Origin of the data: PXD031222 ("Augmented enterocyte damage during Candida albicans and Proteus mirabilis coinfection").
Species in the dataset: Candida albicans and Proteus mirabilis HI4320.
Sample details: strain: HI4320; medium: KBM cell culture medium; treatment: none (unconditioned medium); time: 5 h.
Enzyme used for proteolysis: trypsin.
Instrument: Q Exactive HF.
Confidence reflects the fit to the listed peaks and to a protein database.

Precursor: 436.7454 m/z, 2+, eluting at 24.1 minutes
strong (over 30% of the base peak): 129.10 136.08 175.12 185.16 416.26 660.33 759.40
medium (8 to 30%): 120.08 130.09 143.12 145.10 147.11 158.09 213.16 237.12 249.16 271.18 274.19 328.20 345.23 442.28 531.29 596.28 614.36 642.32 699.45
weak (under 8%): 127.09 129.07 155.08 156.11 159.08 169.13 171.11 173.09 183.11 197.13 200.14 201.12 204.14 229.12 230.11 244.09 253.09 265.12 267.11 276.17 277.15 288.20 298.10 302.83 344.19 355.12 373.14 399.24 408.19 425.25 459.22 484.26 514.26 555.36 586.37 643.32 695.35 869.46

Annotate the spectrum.
y1 at 175.12; y2 at 288.20; y3 at 345.23; y4 at 416.26; y5 at 531.29; y6 at 660.33; y7 at 759.40; b2 at 213.16; y1-NH3 at 158.09; y2-NH3 at 271.18; y3-NH3 at 328.20; y4-NH3 at 399.24; y5-NH3 at 514.26; y6-H2O at 642.32; a2 at 185.16; int(AG) at 129.07; int(GL-CO) at 143.12; int(GL) at 171.11; int(VE-CO) at 201.12; int(VE) at 229.12; int(DAG) at 244.09; int(EDAG) at 373.14

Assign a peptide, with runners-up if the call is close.
IVEDAGLR
Certainty: high, 99%
Close rivals: none

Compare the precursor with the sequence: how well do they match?
The m/z should be 436.7454 in theory, so the error is -0.1 ppm.

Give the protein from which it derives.
Probable septum site-determining protein MinC (minC, B4EVV7, Proteus mirabilis), residues 68 to 75.